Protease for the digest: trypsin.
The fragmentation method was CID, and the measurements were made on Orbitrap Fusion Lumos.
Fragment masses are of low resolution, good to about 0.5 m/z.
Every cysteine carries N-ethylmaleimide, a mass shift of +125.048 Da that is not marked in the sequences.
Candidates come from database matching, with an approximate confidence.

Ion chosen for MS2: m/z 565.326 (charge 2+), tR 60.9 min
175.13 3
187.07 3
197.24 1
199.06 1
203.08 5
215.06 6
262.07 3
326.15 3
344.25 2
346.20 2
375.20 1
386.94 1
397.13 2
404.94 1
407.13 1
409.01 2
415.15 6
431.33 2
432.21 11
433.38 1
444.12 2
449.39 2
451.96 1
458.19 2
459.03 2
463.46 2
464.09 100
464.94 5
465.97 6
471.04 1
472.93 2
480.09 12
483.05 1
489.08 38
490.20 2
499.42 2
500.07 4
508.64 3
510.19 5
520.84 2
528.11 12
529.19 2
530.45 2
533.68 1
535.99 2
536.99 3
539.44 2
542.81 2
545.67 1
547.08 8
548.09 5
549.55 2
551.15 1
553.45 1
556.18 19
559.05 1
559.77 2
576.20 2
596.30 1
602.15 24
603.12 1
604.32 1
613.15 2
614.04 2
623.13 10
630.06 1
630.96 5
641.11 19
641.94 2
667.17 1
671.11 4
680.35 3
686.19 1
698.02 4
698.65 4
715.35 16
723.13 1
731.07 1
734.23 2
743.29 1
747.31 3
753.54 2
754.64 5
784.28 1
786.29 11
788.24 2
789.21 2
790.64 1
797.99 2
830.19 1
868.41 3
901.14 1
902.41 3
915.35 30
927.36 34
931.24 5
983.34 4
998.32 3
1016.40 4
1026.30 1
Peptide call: LTEALLGGLDK 0.99
Modified residues: none | Chemical formula: C50H88N12O17 | Calculated monoisotopic mass: 1128.6390 Da | Bond coverage: 9 of 10 | Observed mass: 1128.637 Da
Identified fragments: 262.07 [y2+ +DK], 432.21 [y4+ +GL], 489.08 [y5+ +G], 602.15 [y6+ +L], 715.35 [y7+ +L], 786.29 [y8+ +A], 915.35 [y9+ +E], 458.19 [y9++], 1016.40 [y10+ +T], 508.64 [y10++], 215.06 [b2+ +LT], 528.11 [b5+ +EAL], 641.11 [b6+ +L], 868.41 [b9+ +GGL], 983.34 [b10+ +D], 998.32 [y10-H2O+], 326.15 [b3-H2O+], 397.13 [b4-H2O+], 510.19 [b5-H2O+], 623.13 [b6-H2O+], 680.35 [b7-H2O+], 187.07 [a2+], 556.18 [precursor-H2O++], 433.38 [y4+ isotope], 490.20 [y5+ isotope], 529.19 [b5+ isotope], 603.12 [y6+ isotope], 641.94 [b6+ isotope]